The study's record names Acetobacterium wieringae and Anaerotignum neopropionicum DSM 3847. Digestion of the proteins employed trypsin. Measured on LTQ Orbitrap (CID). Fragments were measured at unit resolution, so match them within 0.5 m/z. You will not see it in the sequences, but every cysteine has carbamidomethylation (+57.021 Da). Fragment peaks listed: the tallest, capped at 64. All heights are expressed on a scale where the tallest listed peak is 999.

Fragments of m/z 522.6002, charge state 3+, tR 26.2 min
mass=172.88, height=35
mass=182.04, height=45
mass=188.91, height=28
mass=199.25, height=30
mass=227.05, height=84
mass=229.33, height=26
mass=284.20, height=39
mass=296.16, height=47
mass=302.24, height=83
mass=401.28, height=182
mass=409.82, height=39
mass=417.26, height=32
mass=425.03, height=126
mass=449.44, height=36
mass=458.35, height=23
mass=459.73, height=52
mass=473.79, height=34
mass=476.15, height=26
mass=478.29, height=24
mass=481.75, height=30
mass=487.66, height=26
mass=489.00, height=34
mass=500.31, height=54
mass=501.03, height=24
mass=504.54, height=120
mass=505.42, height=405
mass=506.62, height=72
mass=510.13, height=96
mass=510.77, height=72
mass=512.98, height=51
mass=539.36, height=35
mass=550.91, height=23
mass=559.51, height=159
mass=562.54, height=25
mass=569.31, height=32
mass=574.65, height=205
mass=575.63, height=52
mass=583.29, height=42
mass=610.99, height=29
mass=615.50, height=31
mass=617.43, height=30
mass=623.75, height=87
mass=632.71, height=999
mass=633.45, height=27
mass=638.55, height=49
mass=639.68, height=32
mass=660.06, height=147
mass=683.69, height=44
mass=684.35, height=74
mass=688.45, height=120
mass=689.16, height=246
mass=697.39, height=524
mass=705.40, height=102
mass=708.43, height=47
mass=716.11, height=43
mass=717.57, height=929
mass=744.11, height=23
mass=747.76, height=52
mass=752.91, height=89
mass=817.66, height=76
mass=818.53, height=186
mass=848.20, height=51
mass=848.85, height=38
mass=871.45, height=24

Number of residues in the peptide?
Peptide length = 14 residues.

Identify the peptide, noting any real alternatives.
ATEFGSDKDDVLIR
Reliability: 99%
Also possible: none found

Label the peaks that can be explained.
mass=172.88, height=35 [unassigned]
mass=182.04, height=45 [unassigned]
mass=188.91, height=28 [unassigned]
mass=199.25, height=30 [unassigned]
mass=227.05, height=84 [unassigned]
mass=229.33, height=26 [unassigned]
mass=284.20, height=39 [b3-18]
mass=296.16, height=47 [unassigned]
mass=302.24, height=83 [b3]
mass=401.28, height=182 [y3]
mass=409.82, height=39 [unassigned]
mass=417.26, height=32 [unassigned]
mass=425.03, height=126 [unassigned]
mass=449.44, height=36 [unassigned]
mass=458.35, height=23 [unassigned]
mass=459.73, height=52 [unassigned]
mass=473.79, height=34 [unassigned]
mass=476.15, height=26 [unassigned]
mass=478.29, height=24 [unassigned]
mass=481.75, height=30 [unassigned]
mass=487.66, height=26 [unassigned]
mass=489.00, height=34 [unassigned]
mass=500.31, height=54 [y4]
mass=501.03, height=24 [unassigned]
mass=504.54, height=120 [unassigned]
mass=505.42, height=405 [unassigned]
mass=506.62, height=72 [unassigned]
mass=510.13, height=96 [unassigned]
mass=510.77, height=72 [unassigned]
mass=512.98, height=51 [unassigned]
mass=539.36, height=35 [unassigned]
mass=550.91, height=23 [unassigned]
mass=559.51, height=159 [y10^2]
mass=562.54, height=25 [unassigned]
mass=569.31, height=32 [unassigned]
mass=574.65, height=205 [b11-18^2 or b11-17^2]
mass=575.63, height=52 [unassigned]
mass=583.29, height=42 [unassigned]
mass=610.99, height=29 [unassigned]
mass=615.50, height=31 [y5]
mass=617.43, height=30 [unassigned]
mass=623.75, height=87 [unassigned]
mass=632.71, height=999 [y11^2]
mass=633.45, height=27 [unassigned]
mass=638.55, height=49 [unassigned]
mass=639.68, height=32 [unassigned]
mass=660.06, height=147 [unassigned]
mass=683.69, height=44 [unassigned]
mass=684.35, height=74 [unassigned]
mass=688.45, height=120 [unassigned]
mass=689.16, height=246 [unassigned]
mass=697.39, height=524 [y12^2]
mass=705.40, height=102 [unassigned]
mass=708.43, height=47 [b7]
mass=716.11, height=43 [unassigned]
mass=717.57, height=929 [unassigned]
mass=744.11, height=23 [unassigned]
mass=747.76, height=52 [unassigned]
mass=752.91, height=89 [unassigned]
mass=817.66, height=76 [unassigned]
mass=818.53, height=186 [unassigned]
mass=848.20, height=51 [unassigned]
mass=848.85, height=38 [unassigned]
mass=871.45, height=24 [unassigned]

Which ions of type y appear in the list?
y3, y4, y5, y10, y11 and y12.

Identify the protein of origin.
Arginine--tRNA ligase (argS, A0A1F2PLS1, Acetobacterium wieringae), residues 299 to 312.

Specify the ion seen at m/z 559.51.
You are looking at y10^2 at m/z 559.51, which corresponds to the last 10 residues (GSDKDDVLIR), charge 2+.

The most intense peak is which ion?
For m/z 632.71, the assignment is y11^2: the last 11 residues (FGSDKDDVLIR), charge 2+.